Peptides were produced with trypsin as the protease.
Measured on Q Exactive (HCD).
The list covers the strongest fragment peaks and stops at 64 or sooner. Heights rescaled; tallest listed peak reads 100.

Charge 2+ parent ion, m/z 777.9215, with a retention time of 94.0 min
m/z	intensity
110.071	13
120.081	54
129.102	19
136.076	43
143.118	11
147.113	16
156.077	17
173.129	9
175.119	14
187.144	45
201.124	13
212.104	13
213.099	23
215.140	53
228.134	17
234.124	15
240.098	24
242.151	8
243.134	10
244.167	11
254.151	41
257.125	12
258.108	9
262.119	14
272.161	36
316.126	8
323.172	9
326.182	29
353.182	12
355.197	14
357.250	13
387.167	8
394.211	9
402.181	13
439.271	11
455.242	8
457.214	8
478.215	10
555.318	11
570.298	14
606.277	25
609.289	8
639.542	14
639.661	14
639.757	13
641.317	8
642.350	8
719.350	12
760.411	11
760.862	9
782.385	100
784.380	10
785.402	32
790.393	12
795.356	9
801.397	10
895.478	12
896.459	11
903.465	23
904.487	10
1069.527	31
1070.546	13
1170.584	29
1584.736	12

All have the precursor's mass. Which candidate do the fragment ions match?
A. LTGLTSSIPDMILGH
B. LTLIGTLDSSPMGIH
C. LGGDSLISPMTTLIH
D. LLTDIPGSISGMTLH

A: LTGLTSSIPDMILGH. Compare the matched b and y ions: 10 for A, 5 for B, 2 for C and 1 for D.

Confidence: 99%
Annotated peaks:
- imm H, 110.071
- y1, 156.077
- int SI-CO, 173.129
- a2, 187.144
- int SI, 201.124
- y2, 213.099
- b2, 215.140
- a3, 244.167
- b3-H2O, 254.151
- b3, 272.161
- y3, 326.182
- y4, 439.271
- int IPDM, 457.214
- b6-H2O, 555.318
- int PDMIL, 570.298
- b7-H2O, 642.350
- y7, 782.385
- y8, 895.478
- y10, 1069.527
- y11, 1170.584